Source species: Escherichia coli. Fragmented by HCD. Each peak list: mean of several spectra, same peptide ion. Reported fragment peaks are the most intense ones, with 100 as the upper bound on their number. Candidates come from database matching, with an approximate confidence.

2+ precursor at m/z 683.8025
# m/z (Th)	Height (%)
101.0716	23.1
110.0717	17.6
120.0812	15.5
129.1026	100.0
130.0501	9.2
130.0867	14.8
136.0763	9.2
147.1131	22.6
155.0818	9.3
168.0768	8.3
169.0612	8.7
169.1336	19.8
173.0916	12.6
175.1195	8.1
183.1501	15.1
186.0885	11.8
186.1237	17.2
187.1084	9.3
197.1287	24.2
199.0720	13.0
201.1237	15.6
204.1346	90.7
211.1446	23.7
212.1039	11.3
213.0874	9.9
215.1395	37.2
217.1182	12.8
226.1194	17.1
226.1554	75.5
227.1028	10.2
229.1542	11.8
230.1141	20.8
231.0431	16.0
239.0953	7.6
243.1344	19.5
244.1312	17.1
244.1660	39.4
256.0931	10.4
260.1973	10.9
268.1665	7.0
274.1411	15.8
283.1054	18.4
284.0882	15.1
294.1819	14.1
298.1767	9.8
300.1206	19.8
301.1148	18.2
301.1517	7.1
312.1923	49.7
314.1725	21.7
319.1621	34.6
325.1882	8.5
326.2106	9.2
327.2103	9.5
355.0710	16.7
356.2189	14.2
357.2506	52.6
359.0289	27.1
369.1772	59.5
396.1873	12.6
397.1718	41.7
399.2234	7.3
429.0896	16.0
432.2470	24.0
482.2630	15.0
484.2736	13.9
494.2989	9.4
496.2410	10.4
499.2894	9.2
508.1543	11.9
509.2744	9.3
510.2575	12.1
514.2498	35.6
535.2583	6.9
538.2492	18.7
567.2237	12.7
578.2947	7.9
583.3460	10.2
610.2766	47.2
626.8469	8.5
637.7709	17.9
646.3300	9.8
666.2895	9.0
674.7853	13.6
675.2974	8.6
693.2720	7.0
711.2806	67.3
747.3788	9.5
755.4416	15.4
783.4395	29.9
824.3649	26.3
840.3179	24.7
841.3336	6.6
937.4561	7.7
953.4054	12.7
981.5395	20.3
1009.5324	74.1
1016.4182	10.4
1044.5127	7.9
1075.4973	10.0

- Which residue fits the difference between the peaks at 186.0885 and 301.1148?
  Between the peaks lies a gap of 115.0263, matching aspartate (D), for which the residue mass is 115.0269.

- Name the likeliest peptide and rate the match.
  QGDLIC[+305.0682]LDGK
Chance of being right: 99%

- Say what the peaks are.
  147.1131  y1 +K
204.1346  y2 +G
319.1621  y3 +D
432.2470  y4 +L
840.3179  y5 +C[+305.0682]
953.4054  y6 +I
186.0885  b2 +QG
301.1148  b3 +D
129.1026  y1-H2O
130.0867  y1-NH3
186.1237  y2-H2O
187.1084  y2-NH3
301.1517  y3-H2O
168.0768  b2-H2O
169.0612  b2-NH3
283.1054  b3-H2O
284.0882  b3-NH3
396.1873  b4-H2O
397.1718  b4-NH3
509.2744  b5-H2O
510.2575  b5-NH3
101.0716  a1
675.2974  precursor-NH3^2
399.2234  int GDLI
841.3336  y5 isotope

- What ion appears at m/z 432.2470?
  The ion y4 accounts for m/z 432.2470: the last 4 residues (LDGK), charge 1+.

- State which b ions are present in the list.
  b2 and b3.

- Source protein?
  Succinate--CoA ligase [ADP-forming] subunit beta (sucC, P0A836), residues 206 to 215.